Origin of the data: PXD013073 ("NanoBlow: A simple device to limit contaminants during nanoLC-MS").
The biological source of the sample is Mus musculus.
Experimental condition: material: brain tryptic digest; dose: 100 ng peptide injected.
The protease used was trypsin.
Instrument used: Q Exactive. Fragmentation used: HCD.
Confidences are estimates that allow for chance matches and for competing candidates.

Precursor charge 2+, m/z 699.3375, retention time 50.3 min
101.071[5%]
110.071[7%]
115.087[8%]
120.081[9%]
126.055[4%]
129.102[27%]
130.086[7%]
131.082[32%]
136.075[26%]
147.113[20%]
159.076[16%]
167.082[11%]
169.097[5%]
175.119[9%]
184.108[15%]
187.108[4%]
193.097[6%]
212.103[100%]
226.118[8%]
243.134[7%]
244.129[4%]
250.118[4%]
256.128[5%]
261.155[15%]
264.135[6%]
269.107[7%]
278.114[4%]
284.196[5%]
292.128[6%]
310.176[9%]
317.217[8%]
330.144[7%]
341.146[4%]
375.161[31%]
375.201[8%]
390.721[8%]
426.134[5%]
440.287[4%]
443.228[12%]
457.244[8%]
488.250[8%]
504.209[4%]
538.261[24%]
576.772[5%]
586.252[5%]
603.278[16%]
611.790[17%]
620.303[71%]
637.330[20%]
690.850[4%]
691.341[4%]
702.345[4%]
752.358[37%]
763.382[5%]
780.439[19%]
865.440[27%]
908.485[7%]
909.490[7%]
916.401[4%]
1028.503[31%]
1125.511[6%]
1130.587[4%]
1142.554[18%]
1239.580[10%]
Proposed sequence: SAPNYLDVYNNK (near certain)
Modifications: none | Molecular formula: C62H92N16O21 | Mass error: -1.3 ppm | Share of listed intensity explained: 67% | Bonds covered: 10 of 11 | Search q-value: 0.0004 | Precursor neutral mass: 1396.660 Da | Cleavage: one end was not made by the enzyme | Order not shown by the fragments: S1-A2
Fragment ions:
147.113 → y1
261.155 → y2
375.201 → y3
538.261 → y4
637.330 → y5
752.358 → y6
865.440 → y7
1028.503 → y8
1142.554 → y9
620.303 → y10++
159.076 → b2
256.128 → b3
129.102 → y1-H2O
130.086 → y1-NH3
244.129 → y2-NH3
1125.511 → y9-NH3
611.790 → y10-NH3++
131.082 → a2
169.097 → int AP
184.108 → int PN-CO
212.103 → int PN
250.118 → int NY-CO
278.114 → int NY
488.250 → int PNYL
603.278 → int PNYLD
702.345 → int PNYLDV
136.075 → immonium Y